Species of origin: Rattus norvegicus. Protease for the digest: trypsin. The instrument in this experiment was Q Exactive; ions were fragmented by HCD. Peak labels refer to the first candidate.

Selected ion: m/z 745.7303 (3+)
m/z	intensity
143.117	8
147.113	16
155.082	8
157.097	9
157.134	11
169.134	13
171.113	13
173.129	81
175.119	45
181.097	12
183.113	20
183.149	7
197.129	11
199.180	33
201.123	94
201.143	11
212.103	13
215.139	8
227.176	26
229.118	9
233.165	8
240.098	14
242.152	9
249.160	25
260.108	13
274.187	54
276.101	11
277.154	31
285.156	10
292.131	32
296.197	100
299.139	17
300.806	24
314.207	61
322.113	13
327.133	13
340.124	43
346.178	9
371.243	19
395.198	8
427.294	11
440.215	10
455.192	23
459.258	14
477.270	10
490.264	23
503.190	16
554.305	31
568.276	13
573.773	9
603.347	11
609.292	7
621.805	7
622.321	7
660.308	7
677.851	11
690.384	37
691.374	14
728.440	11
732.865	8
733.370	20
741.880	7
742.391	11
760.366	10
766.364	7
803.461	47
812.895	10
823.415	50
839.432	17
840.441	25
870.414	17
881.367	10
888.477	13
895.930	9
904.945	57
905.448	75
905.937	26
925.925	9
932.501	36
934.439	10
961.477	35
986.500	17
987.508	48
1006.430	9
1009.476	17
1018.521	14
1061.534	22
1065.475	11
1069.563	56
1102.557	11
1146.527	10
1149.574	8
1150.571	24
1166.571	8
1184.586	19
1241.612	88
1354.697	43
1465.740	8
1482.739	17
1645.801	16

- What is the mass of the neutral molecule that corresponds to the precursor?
  The m/z less the proton mass (1.00728), all multiplied by 3, is 2234.169 Da.

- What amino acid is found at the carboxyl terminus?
  Arginine, R.

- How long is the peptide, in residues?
  Length: 19 residues.

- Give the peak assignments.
  m/z 175.119: y1
m/z 274.187: y2
m/z 490.264: y4
m/z 603.347: y5
m/z 690.384: y6
m/z 803.461: y7
m/z 932.501: y8
m/z 1069.563: y9
m/z 1184.586: y10
m/z 1241.612: y11
m/z 1354.697: y12
m/z 677.851: y12++
m/z 1482.739: y13
m/z 741.880: y13++
m/z 1645.801: y14
m/z 823.415: y14++
m/z 904.945: y15++
m/z 961.477: y16++
m/z 1061.534: y18++
m/z 201.123: b2
m/z 314.207: b3
m/z 427.294: b4
m/z 1166.571: y10-H2O
m/z 1465.740: y13-NH3
m/z 733.370: y13-NH3++
m/z 895.930: y15-H2O++
m/z 183.113: b2-H2O
m/z 296.197: b3-H2O
m/z 1149.574: b10-NH3
m/z 173.129: a2
m/z 143.117: LG-CO internal
m/z 171.113: LG internal
m/z 199.180: IL-CO internal
m/z 227.176: IL internal
m/z 229.118: EV internal
m/z 242.152: QL internal
m/z 249.160: LY-CO internal
m/z 277.154: LY internal
m/z 292.131: YQ internal
m/z 299.139: YY-CO internal
m/z 327.133: YY internal
m/z 440.215: LYY internal
m/z 455.192: YYQ internal
m/z 477.270: SILY internal
m/z 568.276: LYYQ internal
m/z 905.448: y15++ isotope

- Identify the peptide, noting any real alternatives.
  ISILYYQLGDHELSLSEVR (confidence 99%)